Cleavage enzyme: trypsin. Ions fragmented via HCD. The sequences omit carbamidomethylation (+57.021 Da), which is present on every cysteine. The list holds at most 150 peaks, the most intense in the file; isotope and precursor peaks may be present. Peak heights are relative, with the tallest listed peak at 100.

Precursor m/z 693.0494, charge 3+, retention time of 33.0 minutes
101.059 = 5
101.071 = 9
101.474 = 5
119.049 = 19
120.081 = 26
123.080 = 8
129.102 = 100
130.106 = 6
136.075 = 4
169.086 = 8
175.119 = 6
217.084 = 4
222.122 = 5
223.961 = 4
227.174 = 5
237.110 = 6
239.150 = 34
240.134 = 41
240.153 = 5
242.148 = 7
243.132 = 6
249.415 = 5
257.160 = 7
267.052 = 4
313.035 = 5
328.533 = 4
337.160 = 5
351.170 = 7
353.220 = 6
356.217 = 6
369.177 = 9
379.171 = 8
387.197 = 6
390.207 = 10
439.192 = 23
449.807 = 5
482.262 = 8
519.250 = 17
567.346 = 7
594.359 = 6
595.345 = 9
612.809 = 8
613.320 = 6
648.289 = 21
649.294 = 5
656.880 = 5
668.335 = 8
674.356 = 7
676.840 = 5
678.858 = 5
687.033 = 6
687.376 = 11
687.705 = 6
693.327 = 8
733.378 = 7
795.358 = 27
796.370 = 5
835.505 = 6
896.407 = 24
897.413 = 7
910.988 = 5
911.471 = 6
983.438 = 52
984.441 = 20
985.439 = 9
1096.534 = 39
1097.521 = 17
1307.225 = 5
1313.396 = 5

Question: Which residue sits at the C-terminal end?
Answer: Residue: arginine (R).

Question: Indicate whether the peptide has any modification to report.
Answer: No modifications to list.

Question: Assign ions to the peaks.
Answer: y1 +R 175.119, y3 +TN 390.207, y4 +E 519.250, y5 +E 648.289, y6 +F 795.358, y7 +T 896.407, y8 +S 983.438, y10^2 +KL 612.809, y11^2 +Q 676.840, y12^2 +L 733.378, y15^2 +ELL 910.988, b2 +QK 257.160, y11-NH3^2 668.335, b2-H2O 239.150, b2-NH3 240.134, b2-H2O^2 120.081, b3-NH3 369.177, b4-NH3 482.262, b5-H2O 594.359, b5-NH3 595.345, b7-H2O 835.505, a1 101.071, precursor-H2O^3 687.033, precursor-NH3^3 687.376, int LL 227.174, int LQ 242.148, int EL 243.132, int ELL 356.217, b2-H2O 13C 240.153, y5 13C 649.294, precursor-NH3^3 13C 687.705, y7 13C 897.413, y8 13C 984.441, y8 13C2 985.439

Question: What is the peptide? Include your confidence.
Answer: QKELLLQKLSTFEETNR
How sure: 99%